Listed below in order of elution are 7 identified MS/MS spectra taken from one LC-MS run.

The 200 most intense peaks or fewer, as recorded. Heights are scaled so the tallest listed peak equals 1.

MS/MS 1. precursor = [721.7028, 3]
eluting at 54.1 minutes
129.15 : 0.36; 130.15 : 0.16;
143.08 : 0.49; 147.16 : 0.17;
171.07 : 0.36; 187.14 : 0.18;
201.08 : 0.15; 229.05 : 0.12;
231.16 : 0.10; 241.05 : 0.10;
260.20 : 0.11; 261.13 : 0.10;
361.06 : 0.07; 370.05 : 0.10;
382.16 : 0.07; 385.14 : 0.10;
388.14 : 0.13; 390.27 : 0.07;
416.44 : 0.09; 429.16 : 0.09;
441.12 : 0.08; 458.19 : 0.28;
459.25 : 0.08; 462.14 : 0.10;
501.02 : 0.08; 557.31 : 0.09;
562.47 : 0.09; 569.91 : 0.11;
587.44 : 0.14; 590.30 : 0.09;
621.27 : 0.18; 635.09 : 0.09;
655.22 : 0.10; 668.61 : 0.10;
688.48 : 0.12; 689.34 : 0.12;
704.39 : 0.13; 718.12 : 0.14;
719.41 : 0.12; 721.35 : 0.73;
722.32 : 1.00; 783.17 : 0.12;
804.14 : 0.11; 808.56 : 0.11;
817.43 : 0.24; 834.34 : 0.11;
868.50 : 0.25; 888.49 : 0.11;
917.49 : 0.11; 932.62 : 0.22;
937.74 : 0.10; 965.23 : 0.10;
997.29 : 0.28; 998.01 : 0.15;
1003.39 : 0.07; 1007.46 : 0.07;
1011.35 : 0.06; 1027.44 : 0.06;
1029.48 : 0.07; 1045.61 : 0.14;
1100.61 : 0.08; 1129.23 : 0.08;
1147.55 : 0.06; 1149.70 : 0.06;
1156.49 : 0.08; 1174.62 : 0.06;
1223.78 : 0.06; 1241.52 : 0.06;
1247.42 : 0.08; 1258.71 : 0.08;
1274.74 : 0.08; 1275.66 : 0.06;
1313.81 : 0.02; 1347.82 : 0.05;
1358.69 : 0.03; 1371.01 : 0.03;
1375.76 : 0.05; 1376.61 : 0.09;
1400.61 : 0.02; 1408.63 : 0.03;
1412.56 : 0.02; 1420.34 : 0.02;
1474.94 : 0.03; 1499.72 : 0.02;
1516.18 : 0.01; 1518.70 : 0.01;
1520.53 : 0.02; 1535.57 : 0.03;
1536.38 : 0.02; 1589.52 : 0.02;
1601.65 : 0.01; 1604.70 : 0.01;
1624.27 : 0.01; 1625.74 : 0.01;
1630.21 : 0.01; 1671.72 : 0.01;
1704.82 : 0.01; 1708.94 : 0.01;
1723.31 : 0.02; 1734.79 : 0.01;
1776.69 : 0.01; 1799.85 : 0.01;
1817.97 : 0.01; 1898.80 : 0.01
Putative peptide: AVEEEMVTTKEVVMEPTLK [firm]
Precursor neutral mass: 2162.087 Da | Order taken from the database: A1-V2, E5-M6, T9-K10, V13-E15
Peaks accounted for: y1+ = 147.16; y2+ = 260.20; y3+ = 361.06; y4+ = 458.19; y7+ = 817.43; y9+ = 1045.61; y11+ = 1274.74; y12+ = 1375.76; y12++ = 688.48; y13+ = 1474.94; y15+ = 1734.79; y16++ = 932.62; y17++ = 997.29; b2+ = 171.07; b4+ = 429.16; b6+ = 689.34; b11+ = 1247.42; y1-H2O+ = 129.15; y12-NH3+ = 1358.69; b10-H2O+ = 1100.61; a2+ = 143.08; y5+ or y10++ = 587.44; y4+ isotope = 459.25; y11+ isotope = 1275.66

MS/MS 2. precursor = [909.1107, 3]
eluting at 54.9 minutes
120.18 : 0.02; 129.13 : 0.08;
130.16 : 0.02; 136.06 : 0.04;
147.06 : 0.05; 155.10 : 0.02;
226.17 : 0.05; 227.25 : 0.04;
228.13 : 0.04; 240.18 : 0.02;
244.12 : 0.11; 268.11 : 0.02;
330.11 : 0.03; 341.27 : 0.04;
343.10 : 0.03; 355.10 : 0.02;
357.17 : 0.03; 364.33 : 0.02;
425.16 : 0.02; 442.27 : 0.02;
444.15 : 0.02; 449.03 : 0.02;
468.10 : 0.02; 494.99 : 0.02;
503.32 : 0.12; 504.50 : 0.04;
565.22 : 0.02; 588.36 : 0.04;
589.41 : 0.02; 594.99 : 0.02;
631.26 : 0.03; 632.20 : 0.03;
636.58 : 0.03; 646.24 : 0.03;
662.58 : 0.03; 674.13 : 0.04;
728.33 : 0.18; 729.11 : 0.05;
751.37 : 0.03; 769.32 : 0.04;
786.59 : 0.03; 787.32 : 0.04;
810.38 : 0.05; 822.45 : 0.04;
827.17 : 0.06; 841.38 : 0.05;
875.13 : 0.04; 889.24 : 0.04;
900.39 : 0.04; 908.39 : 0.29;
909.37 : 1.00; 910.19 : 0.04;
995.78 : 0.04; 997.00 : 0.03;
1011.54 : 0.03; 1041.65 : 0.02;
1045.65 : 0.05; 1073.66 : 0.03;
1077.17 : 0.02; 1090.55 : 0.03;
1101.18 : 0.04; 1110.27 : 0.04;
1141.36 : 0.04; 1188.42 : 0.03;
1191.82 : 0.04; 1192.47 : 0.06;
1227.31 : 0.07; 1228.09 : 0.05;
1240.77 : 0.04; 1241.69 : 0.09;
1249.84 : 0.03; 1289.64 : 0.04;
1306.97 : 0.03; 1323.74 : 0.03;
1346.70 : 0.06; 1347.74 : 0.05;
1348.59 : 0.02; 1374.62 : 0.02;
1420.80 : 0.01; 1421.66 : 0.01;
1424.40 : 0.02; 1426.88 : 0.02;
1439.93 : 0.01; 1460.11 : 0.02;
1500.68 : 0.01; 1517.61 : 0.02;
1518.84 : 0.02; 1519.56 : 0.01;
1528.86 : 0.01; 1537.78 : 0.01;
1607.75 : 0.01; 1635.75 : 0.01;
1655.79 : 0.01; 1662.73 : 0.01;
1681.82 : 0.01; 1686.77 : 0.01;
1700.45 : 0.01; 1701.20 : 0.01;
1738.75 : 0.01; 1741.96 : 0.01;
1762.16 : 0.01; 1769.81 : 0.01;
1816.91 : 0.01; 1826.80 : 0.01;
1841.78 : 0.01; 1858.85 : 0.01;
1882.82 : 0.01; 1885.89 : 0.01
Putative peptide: LNAEEDRNMDTIDYGFLPKPTSAK [firm]
Precursor neutral mass: 2724.310 Da | Order taken from the database: A3-M9, P20-A23
Peaks accounted for: y1+ = 147.06; y5+ = 503.32; y6+ = 631.26; y7+ = 728.33; y8+ = 841.38; y9++ = 494.99; y10+ = 1045.65; y12+ = 1323.74; y12++ = 662.58; y14+ = 1537.78; y14++ = 769.32; y15++ = 827.17; y22++ = 1249.84; y23++ = 1306.97; b2+ = 228.13; b10+ = 1188.42; b10++ = 594.99; b11+ = 1289.64; b13+ = 1517.61; y1-H2O+ = 129.13; y15-NH3+ = 1635.75; y22-H2O++ = 1240.77; b7-H2O+ = 810.38; b13-NH3+ = 1500.68; imm F = 120.18; imm Y = 136.06; y5+ isotope = 504.50

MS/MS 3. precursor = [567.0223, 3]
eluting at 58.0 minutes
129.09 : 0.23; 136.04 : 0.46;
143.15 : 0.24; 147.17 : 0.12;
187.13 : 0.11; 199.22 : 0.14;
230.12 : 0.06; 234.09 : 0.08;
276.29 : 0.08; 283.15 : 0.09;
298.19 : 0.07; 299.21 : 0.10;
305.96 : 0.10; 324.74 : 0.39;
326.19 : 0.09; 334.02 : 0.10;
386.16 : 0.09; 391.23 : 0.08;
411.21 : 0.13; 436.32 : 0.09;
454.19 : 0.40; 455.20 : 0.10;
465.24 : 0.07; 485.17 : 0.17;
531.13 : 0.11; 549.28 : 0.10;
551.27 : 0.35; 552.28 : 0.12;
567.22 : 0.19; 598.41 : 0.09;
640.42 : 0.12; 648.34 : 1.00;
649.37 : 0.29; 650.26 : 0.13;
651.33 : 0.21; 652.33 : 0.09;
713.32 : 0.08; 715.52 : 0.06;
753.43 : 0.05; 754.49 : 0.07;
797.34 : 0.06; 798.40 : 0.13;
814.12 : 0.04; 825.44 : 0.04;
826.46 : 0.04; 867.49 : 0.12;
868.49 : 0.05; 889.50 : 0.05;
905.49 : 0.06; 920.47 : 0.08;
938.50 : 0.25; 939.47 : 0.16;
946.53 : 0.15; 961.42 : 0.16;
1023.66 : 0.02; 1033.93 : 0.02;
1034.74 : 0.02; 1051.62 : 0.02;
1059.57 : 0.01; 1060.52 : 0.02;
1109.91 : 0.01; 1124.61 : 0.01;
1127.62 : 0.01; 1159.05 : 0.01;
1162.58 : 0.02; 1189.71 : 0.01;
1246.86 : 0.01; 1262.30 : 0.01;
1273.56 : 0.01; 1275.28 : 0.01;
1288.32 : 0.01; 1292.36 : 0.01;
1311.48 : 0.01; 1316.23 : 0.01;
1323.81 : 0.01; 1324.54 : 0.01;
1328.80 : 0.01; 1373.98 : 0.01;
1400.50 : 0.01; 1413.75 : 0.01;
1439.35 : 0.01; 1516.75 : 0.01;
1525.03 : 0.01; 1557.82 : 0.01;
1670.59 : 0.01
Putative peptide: TKPVTIIGGALPPPPIK [firm]
Precursor neutral mass: 1698.045 Da | Order taken from the database: T1-K2, P3-I6, P14-I16
Peaks accounted for: y1+ = 147.17; y4+ = 454.19; y5+ = 551.27; y5++ = 276.29; y6+ = 648.34; y6++ = 324.74; y9+ = 889.50; y10+ = 946.53; y11+ = 1059.57; b2+ = 230.12; b6+ = 640.42; b7+ = 753.43; b9+ = 867.49; b10+ = 938.50; b11+ = 1051.62; y1-H2O+ = 129.09; b10-H2O+ = 920.47; a3+ = 299.21; y4-H2O+ or y9-H2O++ = 436.32; y4+ isotope = 455.20; y5+ isotope = 552.28; y6+ isotope = 649.37; b9+ isotope = 868.49; b10+ isotope = 939.47

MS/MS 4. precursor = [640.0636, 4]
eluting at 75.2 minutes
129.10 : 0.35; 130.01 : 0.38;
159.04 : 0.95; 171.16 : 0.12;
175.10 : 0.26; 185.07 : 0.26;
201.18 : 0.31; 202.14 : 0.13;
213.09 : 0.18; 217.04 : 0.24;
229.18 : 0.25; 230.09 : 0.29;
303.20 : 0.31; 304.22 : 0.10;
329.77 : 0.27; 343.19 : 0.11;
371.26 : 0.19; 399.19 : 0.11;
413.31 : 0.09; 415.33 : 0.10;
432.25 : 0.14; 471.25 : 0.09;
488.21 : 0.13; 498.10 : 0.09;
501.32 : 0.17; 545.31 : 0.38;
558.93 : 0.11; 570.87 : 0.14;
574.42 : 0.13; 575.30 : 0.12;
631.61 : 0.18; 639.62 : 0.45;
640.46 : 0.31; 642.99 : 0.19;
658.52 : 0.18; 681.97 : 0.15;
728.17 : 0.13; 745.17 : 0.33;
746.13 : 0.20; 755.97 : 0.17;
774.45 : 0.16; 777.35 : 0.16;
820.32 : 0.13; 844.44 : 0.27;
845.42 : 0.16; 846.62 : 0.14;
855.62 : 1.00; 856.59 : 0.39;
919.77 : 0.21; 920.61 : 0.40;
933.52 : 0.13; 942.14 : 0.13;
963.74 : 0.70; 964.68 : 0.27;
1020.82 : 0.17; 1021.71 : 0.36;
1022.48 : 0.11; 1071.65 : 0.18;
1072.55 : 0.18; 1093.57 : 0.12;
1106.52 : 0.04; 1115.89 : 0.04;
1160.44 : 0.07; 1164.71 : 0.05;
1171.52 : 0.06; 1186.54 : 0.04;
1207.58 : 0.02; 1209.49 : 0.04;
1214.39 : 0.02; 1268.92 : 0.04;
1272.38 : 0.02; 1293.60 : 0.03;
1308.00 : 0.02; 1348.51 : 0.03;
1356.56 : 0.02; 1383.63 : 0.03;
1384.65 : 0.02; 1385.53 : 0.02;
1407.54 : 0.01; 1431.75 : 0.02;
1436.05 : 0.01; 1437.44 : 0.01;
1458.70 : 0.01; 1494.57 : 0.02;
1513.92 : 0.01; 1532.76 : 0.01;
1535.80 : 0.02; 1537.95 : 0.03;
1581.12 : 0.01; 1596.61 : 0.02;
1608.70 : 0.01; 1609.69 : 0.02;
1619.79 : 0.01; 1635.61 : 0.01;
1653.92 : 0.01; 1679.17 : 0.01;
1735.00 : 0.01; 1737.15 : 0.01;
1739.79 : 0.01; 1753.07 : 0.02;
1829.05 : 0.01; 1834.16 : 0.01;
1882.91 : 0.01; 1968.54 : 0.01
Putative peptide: DNWTDSEGYYRVNIGEILEKR [firm]
Precursor neutral mass: 2556.225 Da | Order taken from the database: D1-N2, W3-T4, S6-E7, G8-Y9, Y10-V12, N13-I14, G15-E16
Peaks accounted for: y1+ = 175.10; y2+ = 303.20; y3+ = 432.25; y4+ = 545.31; y5+ = 658.52; y5++ = 329.77; y7+ = 844.44; y9+ = 1071.65; y12++ = 745.17; y14++ = 855.62; y14+++ = 570.87; y16++ = 963.74; y16+++ = 642.99; y17++ = 1020.82; y19++ = 1164.71; b2+ = 230.09; b2-NH3+ = 213.09; b3-NH3+ = 399.19; b10-NH3+ = 1214.39; a7+ = 820.32; imm W = 159.04; y7+ isotope = 845.42

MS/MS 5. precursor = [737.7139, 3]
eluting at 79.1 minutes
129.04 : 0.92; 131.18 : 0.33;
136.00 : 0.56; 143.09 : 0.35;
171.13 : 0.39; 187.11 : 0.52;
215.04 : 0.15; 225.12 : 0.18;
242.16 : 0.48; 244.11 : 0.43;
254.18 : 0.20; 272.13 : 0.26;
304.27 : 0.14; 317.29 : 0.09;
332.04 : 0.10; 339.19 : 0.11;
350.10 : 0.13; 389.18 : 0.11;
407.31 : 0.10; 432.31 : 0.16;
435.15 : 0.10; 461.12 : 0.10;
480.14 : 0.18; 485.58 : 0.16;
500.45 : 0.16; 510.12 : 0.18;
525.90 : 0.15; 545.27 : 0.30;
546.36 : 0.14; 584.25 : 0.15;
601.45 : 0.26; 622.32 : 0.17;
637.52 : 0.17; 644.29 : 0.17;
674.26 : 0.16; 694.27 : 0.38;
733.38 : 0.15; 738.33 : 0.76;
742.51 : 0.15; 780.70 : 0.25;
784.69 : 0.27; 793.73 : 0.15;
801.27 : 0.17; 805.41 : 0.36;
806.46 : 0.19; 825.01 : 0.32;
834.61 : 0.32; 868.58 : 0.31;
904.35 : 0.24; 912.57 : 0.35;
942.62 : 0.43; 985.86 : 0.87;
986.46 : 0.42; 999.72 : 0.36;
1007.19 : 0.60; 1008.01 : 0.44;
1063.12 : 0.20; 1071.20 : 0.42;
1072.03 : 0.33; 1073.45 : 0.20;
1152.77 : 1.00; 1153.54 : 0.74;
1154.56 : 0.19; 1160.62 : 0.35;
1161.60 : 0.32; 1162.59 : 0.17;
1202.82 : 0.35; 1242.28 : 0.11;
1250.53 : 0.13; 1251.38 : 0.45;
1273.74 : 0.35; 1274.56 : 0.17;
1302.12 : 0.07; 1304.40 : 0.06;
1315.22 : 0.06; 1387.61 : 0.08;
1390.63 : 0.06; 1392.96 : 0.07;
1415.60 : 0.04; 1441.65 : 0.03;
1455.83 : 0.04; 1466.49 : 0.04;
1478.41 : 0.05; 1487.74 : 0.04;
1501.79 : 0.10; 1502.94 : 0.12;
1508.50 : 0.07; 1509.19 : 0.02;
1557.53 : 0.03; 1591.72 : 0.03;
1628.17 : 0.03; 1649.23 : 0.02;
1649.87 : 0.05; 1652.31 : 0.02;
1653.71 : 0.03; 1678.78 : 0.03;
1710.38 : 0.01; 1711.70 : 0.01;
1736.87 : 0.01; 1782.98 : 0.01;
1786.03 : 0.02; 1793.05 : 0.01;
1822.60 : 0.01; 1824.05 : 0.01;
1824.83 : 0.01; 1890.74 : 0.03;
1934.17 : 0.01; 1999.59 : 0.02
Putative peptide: IQFSSFDILSDEEVRQGLK [firm]
Precursor neutral mass: 2210.120 Da | Order taken from the database: I1-Q2, E12-V14, R15-Q16, G17-K19
Peaks accounted for: y3+ = 317.29; y5+ = 601.45; y8++ = 480.14; y9+ = 1073.45; y10+ = 1160.62; y11+ = 1273.74; y11++ = 637.52; y12++ = 694.27; y13+ = 1501.79; y14++ = 825.01; y15++ = 868.58; y17++ = 985.86; b2+ = 242.16; b3+ = 389.18; y1-H2O+ = 129.04; y13-H2O++ = 742.51; b2-NH3+ = 225.12; b5-H2O+ = 545.27; b5-H2O+ isotope = 546.36; y11+ isotope = 1274.56; y13+ isotope = 1502.94

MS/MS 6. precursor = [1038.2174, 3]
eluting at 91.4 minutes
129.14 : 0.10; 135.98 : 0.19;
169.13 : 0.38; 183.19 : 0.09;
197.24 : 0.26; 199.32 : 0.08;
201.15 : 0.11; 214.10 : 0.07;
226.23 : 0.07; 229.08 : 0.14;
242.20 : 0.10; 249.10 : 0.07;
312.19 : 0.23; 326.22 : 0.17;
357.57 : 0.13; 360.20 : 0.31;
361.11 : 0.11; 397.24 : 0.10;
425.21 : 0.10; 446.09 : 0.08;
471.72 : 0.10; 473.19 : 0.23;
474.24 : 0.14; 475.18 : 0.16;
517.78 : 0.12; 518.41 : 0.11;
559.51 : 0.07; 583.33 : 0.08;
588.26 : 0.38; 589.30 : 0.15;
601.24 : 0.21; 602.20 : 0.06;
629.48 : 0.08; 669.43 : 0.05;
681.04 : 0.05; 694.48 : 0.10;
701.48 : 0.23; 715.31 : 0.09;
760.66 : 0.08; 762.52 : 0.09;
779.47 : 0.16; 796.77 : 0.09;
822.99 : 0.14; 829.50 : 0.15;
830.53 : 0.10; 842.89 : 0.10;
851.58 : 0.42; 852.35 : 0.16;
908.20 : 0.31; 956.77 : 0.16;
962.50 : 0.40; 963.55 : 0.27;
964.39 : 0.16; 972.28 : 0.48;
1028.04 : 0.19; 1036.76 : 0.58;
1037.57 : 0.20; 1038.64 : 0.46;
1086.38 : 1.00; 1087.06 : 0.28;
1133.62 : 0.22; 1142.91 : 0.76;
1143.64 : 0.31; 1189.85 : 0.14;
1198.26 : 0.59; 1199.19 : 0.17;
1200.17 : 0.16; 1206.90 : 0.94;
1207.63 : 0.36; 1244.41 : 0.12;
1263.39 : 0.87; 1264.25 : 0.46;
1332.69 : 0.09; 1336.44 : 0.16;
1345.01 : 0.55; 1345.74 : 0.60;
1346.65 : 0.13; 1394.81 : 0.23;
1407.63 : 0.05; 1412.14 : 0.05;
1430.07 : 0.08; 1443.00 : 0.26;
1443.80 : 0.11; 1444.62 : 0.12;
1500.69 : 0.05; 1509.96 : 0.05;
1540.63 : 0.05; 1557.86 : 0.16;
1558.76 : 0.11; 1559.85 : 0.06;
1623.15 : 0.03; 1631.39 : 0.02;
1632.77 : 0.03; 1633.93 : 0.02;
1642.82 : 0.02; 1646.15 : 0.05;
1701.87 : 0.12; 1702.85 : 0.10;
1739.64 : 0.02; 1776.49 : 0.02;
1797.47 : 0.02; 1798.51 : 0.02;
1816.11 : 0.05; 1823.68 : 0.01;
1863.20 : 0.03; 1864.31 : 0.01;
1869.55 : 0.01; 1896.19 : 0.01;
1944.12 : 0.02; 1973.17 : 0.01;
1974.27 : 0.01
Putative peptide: IDPVYIQIVEQLGSPELTEGERKELEK [firm]
Precursor neutral mass: 3111.630 Da | Order taken from the database: V9-E10, P15-T18, E19-K23, E24-K27
Peaks accounted for: y4+ = 518.41; y9++ = 559.51; y13+ = 1557.86; y13++ = 779.47; y14++ = 822.99; y15+ = 1701.87; y15++ = 851.58; y16++ = 908.20; y17++ = 972.28; y19++ = 1086.38; y20++ = 1142.91; y21++ = 1206.90; y22++ = 1263.39; y23++ = 1345.01; y25++ = 1443.00; y25+++ = 962.50; y26++ = 1500.69; b2+ = 229.08; b3+ = 326.22; b4+ = 425.21; b5+ = 588.26; b6+ = 701.48; b7+ = 829.50; y1-H2O+ = 129.14; y5-NH3+ = 629.48; y20-H2O++ = 1133.62; a2+ = 201.15; a4+ = 397.24; imm Y = 135.98; b5+ isotope = 589.30; y13+ isotope = 1558.76; y15+ isotope = 1702.85

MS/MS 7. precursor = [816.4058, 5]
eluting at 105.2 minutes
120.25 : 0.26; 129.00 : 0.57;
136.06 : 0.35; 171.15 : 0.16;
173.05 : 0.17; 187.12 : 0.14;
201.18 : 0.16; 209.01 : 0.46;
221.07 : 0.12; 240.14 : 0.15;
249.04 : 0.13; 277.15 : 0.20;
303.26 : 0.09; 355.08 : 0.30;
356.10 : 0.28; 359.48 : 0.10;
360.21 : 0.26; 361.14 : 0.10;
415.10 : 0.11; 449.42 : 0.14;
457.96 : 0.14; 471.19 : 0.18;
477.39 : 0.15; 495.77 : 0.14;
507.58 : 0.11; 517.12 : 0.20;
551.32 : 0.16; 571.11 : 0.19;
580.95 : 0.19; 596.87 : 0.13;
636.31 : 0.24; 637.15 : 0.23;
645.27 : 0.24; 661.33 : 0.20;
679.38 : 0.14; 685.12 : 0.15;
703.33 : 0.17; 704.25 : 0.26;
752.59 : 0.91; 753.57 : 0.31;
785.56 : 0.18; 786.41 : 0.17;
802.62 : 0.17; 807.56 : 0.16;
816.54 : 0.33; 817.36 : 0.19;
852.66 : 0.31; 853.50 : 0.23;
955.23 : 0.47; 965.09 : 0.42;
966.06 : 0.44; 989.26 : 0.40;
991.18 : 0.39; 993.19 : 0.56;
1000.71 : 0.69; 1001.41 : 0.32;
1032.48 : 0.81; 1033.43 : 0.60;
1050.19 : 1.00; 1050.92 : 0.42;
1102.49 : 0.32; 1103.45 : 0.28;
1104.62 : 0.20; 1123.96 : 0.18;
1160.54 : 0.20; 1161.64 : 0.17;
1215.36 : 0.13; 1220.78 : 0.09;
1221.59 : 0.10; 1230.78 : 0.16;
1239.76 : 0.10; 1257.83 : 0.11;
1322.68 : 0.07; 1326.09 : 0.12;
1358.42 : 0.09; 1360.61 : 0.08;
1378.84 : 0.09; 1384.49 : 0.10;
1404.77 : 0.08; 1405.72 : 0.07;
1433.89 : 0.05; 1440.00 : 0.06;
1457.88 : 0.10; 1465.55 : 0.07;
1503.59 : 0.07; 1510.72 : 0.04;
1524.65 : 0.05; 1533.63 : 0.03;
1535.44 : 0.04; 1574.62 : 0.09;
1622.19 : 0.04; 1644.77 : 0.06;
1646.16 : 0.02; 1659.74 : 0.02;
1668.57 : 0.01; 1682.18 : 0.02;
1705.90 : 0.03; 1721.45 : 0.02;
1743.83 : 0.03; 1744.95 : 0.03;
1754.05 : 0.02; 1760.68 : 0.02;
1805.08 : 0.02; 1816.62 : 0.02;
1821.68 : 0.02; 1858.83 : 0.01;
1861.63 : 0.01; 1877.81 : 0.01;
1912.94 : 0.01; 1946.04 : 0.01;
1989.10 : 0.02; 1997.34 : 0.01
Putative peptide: AHFNMDESGLLTLDRVEAVFETVVDEKPEQESTLTK [firm]
Precursor neutral mass: 4076.993 Da | Order taken from the database: A1-H2, F3-D6, E7-G9, T12-E17, T22-V23, P28-T33, L34-K36
Peaks accounted for: y3+ = 361.14; y9+ = 1032.48; y10+ = 1160.54; y10++ = 580.95; y11++ = 645.27; y12+ = 1404.77; y13+ = 1503.59; y13++ = 752.59; y15++ = 852.66; y25+++ = 955.23; y26+++ = 993.19; y30++ = 1682.18; b2+ = 209.01; b9+ = 989.26; b10+ = 1102.49; b11+ = 1215.36; b17++ = 965.09; b18++ = 1000.71; b19++ = 1050.19; b20++ = 1123.96; y1-H2O+ = 129.00; y6-NH3+ or b18-H2O+++ = 661.33; y9+ isotope = 1033.43; b10+ isotope = 1103.45; y10+ isotope = 1161.64; y12+ isotope = 1405.72

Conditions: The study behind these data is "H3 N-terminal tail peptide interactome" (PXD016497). The sample comes from Xenopus laevis. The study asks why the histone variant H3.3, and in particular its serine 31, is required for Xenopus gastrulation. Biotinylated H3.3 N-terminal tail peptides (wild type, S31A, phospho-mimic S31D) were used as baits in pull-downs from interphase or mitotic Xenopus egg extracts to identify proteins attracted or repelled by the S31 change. Experimental condition: material: egg extract; extract: biotinylated H3.3 N-terminal tail peptide pull-down, streptavidin beads. The proteins underwent trypsin digestion. Fragmentation: HCD; instrument: Orbitrap Fusion. Fragment tolerance: 0.5 m/z.